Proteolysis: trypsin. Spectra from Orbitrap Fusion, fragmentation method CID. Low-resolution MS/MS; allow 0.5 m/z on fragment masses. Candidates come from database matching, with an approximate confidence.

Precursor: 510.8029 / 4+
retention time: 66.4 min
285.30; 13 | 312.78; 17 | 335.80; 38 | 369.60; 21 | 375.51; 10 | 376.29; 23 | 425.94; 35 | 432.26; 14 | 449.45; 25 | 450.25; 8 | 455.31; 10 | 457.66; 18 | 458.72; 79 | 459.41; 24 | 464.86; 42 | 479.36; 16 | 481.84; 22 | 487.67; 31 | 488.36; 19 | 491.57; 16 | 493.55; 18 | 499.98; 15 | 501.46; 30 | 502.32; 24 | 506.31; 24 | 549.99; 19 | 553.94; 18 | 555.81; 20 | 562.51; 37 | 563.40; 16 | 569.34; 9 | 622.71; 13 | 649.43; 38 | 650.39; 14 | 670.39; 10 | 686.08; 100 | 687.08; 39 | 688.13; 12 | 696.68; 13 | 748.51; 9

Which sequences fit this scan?
[+229.1629]-AMHTPK[+229.1629]PAVSGEK[+229.1629] - 99%

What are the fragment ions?
b3^2 (285.30) | b4^2 (335.80) | y1 (376.29) | b2 (432.26) | y7^2 (458.72) | b9^3 (464.86) | y3 (562.51) | y3 M+1 (563.40) | b3 (569.34) | y4 (649.43) | y4 M+1 (650.39) | b4 (670.39) | y9^2 (686.08) | b9^2 (696.68) | y5 (748.51)

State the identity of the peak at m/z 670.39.
The annotation at m/z 670.39 is b4, which stands for the first 4 residues (AMHT), charge 1+.

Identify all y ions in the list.
y1, y3, y4, y5, y7 and y9.